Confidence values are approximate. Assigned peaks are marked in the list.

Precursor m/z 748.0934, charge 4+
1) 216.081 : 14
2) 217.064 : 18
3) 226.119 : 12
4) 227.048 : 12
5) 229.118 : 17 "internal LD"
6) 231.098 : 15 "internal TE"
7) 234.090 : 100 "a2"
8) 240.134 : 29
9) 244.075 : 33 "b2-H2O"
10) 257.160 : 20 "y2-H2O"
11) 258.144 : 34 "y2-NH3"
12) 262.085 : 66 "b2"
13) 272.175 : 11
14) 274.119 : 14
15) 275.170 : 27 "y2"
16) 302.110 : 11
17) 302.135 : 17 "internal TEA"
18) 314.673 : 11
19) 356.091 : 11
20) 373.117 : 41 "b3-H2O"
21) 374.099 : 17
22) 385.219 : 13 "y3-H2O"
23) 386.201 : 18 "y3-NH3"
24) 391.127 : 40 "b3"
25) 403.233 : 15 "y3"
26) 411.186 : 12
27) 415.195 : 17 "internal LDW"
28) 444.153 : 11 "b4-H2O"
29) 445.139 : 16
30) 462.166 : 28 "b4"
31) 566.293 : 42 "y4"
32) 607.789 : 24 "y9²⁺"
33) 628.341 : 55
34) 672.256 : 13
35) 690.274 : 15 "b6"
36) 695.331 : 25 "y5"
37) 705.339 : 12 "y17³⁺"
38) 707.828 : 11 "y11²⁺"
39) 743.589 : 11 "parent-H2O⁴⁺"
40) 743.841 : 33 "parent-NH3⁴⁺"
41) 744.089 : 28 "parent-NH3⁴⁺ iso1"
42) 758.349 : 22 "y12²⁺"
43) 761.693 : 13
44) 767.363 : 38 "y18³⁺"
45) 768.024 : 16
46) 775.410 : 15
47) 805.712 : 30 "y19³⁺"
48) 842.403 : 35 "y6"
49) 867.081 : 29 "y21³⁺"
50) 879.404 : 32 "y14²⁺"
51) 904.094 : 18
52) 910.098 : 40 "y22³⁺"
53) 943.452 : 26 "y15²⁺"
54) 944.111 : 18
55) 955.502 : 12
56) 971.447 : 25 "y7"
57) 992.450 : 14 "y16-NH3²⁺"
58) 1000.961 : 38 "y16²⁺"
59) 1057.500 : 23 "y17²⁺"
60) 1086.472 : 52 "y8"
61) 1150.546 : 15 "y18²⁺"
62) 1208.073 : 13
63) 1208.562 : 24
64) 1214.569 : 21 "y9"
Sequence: C[Carbamidomethyl]TEALDWLDKNQTAEKDEFEYQQK
Posterior probability: 0.99
Elemental formula: C129H193N33O47S
Theoretical neutral mass: 2988.3447 Da
Intensity explained: 75%
Protein: Heat shock cognate protein 70 (TRIADDRAFT_38294, B3S8M5)
Order not shown by the fragments: C1-T2, N11-Q12, A14-E15, Q23-K24

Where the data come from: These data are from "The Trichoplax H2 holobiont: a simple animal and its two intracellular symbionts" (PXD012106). Sample from Trichoplax sp. H2. Sample conditions: material: whole animals. Enzyme used for proteolysis: trypsin. The instrument was Q Exactive, and the fragmentation method was HCD.